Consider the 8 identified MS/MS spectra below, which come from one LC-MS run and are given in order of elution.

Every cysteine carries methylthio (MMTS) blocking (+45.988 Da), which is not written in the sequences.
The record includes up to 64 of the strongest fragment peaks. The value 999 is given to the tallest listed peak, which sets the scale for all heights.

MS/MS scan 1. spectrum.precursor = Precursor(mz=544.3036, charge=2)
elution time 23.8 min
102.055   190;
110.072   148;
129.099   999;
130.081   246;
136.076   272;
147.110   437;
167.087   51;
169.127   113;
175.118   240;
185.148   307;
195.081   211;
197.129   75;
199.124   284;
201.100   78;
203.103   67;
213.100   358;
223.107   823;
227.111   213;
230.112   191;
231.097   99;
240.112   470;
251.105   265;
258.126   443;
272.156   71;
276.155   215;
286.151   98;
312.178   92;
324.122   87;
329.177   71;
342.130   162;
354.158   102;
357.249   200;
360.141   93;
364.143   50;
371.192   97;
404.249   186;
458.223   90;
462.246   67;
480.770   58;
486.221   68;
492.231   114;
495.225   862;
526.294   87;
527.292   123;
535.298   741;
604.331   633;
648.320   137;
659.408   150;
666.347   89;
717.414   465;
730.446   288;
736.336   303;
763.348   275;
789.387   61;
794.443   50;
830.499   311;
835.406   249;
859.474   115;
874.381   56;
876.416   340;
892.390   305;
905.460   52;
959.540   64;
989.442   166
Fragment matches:
  276.16 y2
  404.25 y3
  604.33 y5
  717.41 y6
  830.50 y7
  959.54 y8
  371.19 b3
  666.35 b6-H2O
  794.44 b7-H2O
  462.25 b8-H2O²⁺
  230.11 a2
  535.30 parent-H2O²⁺
  458.22 internal AEKE
  102.06 imm E
Interpretation: QEIIAEKEK (0.99)
Precursor error: +0.5 ppm
Explained intensity: 24%

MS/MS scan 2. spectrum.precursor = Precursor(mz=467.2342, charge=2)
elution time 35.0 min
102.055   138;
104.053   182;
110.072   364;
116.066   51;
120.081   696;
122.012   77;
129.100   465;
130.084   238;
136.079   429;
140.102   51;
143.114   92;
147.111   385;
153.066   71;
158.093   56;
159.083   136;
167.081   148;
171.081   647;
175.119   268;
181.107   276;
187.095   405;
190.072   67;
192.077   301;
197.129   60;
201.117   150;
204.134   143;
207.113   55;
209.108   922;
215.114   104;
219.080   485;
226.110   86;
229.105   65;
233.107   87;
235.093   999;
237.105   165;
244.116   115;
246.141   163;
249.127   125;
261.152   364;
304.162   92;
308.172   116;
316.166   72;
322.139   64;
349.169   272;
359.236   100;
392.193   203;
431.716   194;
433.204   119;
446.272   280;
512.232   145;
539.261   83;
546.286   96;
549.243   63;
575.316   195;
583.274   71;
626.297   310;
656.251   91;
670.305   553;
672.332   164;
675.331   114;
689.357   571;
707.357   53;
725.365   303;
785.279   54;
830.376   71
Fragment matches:
  147.11 y1
  204.13 y2
  261.15 y3
  392.19 y4
  539.26 y5
  626.30 y6
  725.37 y7
  431.72 y8²⁺
  308.17 b3
  129.10 y1-H2O
  130.08 y1-NH3
  707.36 y7-H2O
  181.11 a2
  104.05 imm M
  110.07 imm H
  120.08 imm F
Interpretation: AHVSFMGGK (0.99)
Precursor error: +0.0 ppm
Explained intensity: 31%
Protein's organism: Gallus gallus
Probably mixed in: CISAYSDK (2+, m/z 466.70): y3 349.17, y4 512.23, y5 583.27, y6 670.31

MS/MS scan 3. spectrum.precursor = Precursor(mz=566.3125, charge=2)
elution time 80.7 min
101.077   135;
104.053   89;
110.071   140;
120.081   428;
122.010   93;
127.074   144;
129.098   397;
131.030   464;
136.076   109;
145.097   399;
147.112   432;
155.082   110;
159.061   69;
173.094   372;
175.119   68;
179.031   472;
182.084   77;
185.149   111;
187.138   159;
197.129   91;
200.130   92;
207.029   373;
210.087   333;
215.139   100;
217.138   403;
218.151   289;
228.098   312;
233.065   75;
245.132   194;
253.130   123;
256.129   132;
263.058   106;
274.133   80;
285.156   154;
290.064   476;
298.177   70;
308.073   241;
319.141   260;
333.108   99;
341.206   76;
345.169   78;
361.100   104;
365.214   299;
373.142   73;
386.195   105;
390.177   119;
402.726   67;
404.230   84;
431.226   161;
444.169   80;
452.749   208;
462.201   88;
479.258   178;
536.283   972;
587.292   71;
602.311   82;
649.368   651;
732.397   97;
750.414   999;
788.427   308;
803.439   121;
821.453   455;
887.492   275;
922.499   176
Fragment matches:
  175.12 y1
  404.23 y3
  788.43 y7
  887.49 y8
  245.13 b2
  217.14 a2
  104.05 imm M
Interpretation: MLVGDVIQTR (0.90)
Precursor error: -1.2 ppm
Explained intensity: 10%
Protein's organism: Gallus gallus
Probably mixed in: GCTATLGNFAK (2+, m/z 564.76): y1 147.11, y2 218.15, b3 308.07, y4 479.26, y5 536.28, y6 649.37, y7 750.41, y8 821.45, y9 922.50

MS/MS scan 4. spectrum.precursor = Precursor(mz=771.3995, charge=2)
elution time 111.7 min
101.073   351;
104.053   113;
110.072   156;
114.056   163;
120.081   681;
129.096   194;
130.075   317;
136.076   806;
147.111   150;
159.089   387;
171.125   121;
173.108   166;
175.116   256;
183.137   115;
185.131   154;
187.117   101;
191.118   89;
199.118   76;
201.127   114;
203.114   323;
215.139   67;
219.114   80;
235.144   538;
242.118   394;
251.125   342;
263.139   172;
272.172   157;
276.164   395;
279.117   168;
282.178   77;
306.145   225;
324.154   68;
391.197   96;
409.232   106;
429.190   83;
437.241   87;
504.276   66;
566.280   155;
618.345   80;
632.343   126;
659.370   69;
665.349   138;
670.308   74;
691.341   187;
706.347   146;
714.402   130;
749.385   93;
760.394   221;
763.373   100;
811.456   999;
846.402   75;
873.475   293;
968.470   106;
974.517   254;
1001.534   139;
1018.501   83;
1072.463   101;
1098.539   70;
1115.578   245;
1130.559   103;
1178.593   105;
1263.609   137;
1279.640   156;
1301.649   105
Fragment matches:
  147.11 y1
  714.40 y6
  811.46 y7
  974.52 y8
  1178.59 y10
  1279.64 y11
  263.14 b2
  235.14 a2
  306.15 internal TGF
  324.15 internal PPE
  437.24 internal PPEI
  566.28 internal PPEIE
  665.35 internal PPEIEV
  120.08 imm F
  136.08 imm Y
Interpretation: YVTGFYPPEIEVK (0.98)
Precursor error: +2.0 ppm
Explained intensity: 37%

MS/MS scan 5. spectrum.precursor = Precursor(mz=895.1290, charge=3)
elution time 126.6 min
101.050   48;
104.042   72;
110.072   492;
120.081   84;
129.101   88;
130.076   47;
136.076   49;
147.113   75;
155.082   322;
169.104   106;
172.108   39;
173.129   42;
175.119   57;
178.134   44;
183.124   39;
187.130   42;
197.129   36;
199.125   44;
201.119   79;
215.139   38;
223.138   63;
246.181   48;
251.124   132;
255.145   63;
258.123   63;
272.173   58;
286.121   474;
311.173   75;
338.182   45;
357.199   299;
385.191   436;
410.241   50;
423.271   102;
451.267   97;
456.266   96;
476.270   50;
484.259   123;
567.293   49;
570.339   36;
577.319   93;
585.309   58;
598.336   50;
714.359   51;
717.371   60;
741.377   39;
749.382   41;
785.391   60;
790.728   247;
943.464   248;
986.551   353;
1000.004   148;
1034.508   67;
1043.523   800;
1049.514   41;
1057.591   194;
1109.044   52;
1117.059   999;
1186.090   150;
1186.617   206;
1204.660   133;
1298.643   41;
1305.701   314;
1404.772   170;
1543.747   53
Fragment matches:
  175.12 y1
  272.17 y2
  717.37 y6
  1186.62 y11
  1543.75 y14
  943.46 y17²⁺
  1000.00 y18²⁺
  1043.52 y19²⁺
  1117.06 y20²⁺
  790.73 y21³⁺
  451.27 b4
  598.34 b5
  749.38 b13²⁺
  1049.51 b19²⁺
  255.15 y2-NH3
  585.31 y11-NH3²⁺
  1298.64 y12-NH3
  1034.51 y19-H2O²⁺
  173.13 a2
  423.27 a4
  570.34 a5
  197.13 internal TL-H2O
  215.14 internal TL
  338.18 internal SLH
  110.07 imm H
  120.08 imm F
Interpretation: LSLHFSIGERPMEPTGTLMSLNPR (0.90)
Precursor error: +1.1 ppm
Explained intensity: 47%

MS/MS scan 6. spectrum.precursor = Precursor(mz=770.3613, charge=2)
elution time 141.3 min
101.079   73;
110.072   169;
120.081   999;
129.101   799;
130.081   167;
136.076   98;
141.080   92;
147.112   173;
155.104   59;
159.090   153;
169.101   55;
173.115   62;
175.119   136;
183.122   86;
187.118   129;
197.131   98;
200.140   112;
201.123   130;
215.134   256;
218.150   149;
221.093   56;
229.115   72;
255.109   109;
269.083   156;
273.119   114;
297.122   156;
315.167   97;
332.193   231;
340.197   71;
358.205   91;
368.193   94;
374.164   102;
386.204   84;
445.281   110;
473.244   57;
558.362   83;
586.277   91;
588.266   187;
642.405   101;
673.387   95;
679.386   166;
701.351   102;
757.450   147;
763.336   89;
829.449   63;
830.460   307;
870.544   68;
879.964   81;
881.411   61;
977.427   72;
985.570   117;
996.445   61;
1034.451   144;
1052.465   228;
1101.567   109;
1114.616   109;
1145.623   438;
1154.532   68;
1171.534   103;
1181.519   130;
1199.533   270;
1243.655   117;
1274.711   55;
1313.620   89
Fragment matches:
  175.12 y1
  870.54 y7
  985.57 y8
  1114.62 y9
  1243.66 y10
  120.08 imm F
Interpretation: FCEEDIDQILLR (0.99)
Precursor error: -1.9 ppm
Explained intensity: 17%

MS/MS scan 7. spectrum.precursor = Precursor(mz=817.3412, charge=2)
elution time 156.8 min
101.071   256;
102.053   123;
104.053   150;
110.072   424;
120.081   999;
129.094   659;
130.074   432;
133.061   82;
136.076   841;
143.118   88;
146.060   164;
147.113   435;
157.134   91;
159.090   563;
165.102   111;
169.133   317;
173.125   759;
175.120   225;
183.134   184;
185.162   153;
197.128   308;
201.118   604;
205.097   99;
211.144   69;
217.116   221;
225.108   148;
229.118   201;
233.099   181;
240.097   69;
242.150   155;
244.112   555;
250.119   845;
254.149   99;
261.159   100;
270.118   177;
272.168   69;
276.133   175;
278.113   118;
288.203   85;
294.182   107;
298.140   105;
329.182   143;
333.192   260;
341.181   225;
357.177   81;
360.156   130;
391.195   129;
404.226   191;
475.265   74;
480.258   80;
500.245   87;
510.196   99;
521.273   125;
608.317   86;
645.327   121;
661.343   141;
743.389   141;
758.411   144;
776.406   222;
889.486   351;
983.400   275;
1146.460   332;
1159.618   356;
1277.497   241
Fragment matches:
  175.12 y1
  510.20 y3
  983.40 y8
  1146.46 y9
  1277.50 y10
  357.18 b4
  101.07 a2
  329.18 a4
  104.05 imm M
  136.08 imm Y
  159.09 imm W
Interpretation: GADIMYSGTIDCWR (0.90)
Precursor error: -3.4 ppm
Explained intensity: 21%

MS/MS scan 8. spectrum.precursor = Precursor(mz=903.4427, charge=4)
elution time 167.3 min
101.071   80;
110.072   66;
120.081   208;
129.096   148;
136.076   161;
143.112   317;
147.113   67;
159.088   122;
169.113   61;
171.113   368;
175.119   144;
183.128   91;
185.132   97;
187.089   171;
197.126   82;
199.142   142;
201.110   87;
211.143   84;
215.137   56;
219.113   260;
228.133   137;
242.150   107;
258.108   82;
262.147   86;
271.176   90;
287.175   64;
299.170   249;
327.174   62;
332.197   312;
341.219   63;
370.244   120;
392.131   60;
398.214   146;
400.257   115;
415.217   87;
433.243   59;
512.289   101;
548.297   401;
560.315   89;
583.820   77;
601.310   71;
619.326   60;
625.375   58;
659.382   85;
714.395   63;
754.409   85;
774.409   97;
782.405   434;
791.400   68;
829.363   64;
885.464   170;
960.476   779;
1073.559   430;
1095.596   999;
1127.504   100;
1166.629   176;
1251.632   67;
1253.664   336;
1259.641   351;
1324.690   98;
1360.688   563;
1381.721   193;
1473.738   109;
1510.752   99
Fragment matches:
  175.12 y1
  262.15 y2
  512.29 y4
  625.38 y5
  754.41 y6
  885.46 y7
  1095.60 y9
  548.30 y9²⁺
  1166.63 y10
  583.82 y10²⁺
  1253.66 y11
  1324.69 y12
  1381.72 y13
  1510.75 y14
  791.40 y15²⁺
  171.11 b2
  242.15 b3
  299.17 b4
  782.41 y15-H2O²⁺
  271.18 a4
  228.13 internal AGV
  258.11 internal AAD
  341.22 internal AGVL
  392.13 internal LCE
  101.07 imm Q
  110.07 imm H
Interpretation: VAAGVLCELAQDKEAADAIDAEGASAPLMELLHSR (0.90)
Precursor error: -1.7 ppm
Explained intensity: 44%
Protein's organism: Gallus gallus
Probably mixed in: FALITWIGEDVSGLQR (2+, m/z 902.98): b2 219.11, b3 332.20, y5 560.32, y6 659.38, y7 774.41, y9 960.48, y10 1073.56, y11 1259.64, y12 1360.69

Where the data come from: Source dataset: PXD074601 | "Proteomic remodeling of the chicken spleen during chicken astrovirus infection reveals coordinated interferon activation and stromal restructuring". The sample was obtained from Gallus gallus. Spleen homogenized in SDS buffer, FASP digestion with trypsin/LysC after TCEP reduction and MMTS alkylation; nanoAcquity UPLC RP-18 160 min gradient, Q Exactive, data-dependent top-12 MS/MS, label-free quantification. Digest: trypsin. Measurements were performed with Q Exactive as the instrument.